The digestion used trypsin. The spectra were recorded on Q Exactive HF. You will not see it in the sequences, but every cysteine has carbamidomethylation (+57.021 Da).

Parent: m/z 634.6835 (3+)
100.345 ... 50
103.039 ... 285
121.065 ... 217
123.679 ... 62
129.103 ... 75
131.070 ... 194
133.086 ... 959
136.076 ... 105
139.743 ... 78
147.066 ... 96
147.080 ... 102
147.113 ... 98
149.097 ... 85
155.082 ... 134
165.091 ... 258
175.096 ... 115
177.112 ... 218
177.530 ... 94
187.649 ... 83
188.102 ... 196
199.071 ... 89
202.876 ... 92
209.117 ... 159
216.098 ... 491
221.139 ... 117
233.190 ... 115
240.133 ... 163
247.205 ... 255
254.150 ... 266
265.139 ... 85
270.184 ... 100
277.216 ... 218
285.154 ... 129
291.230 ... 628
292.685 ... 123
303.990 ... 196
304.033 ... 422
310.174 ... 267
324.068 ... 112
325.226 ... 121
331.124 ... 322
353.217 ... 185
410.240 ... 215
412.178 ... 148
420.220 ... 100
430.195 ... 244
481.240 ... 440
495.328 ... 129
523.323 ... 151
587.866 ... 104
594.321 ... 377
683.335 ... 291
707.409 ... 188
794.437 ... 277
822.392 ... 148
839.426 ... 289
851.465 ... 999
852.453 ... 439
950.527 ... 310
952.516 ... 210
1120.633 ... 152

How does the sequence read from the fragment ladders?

The neutral mass of the precursor (m/z 634.6835, 3+) is 1901.029 Da.

Reading the y ions from the C-terminus, with water plus a proton (19.018) as the start:
y1 147.113: +128.095 = K
y2 310.174: +163.061 = Y
y4 481.240: +171.066 = tentatively G + N, order unknown
y5 594.321: +113.081 = L/I
y6 707.409: +113.088 = L/I
y7 794.437: +87.028 = S
y8 851.465: +57.028 = G
y9 950.527: +99.062 = V
y11 1120.633: +170.106 = tentatively A + V, or G + L/I, order unknown
Gap from the last y ion to MH+: 781.40 = a stretch of undetermined residues

b ions read from the N-terminal end; the starting point is a proton (1.007):
b2 216.098: +215.091 = tentatively N + T, or Q + S, order unknown
b3 331.124: +115.026 = D
b4 430.195: +99.071 = V
b? 683.335: +253.140 = tentatively P + R, order unknown
b? 839.426: +156.091 = tentatively R, or G + V, order unknown
b? 952.516: +113.090 = L/I

Given the precursor mass, the b ion at 683.335 and the y ion at 1120.633 break bonds that are 99.08 apart: V
Given the precursor mass, the b ion at 839.426 and the y ion at 1120.633 break bonds that are 57.02 apart: G

Sequence with mass gaps: [gap 215.091]DV[gap 253.140]VGLVGSLL[gap 171.066]YK. L is written for L/I.

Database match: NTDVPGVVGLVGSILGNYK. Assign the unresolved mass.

NT weighs 215.091, for the gap of 215.091.
PGV weighs 253.143, for the gap of 253.140.
GN weighs 171.064, for the gap of 171.066.
Total: 1901.026 Da calculated, 1901.029 Da from the precursor.

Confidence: very high, 99%
Fragment assignments: 129.103 is y1-H2O, 136.076 is Imm-Y, 147.080 is y2-NH3++, 147.113 is y1, 155.082 is internal PG, 188.102 is a2, 199.071 is b2-NH3, 216.098 is b2, 254.150 is internal VPG, 270.184 is internal VGL, 285.154 is internal LGN, 310.174 is y2, 331.124 is b3, 353.217 is internal VPGV, 410.240 is internal PGVVG, 412.178 is b4-H2O, 430.195 is b4, 481.240 is y4, 523.323 is internal PGVVGL, 594.321 is y5, 683.335 is b7, 707.409 is y6, 794.437 is y7, 822.392 is b9-NH3, 839.426 is b9, 851.465 is y8, 950.527 is y9, 952.516 is b10, 1120.633 is y11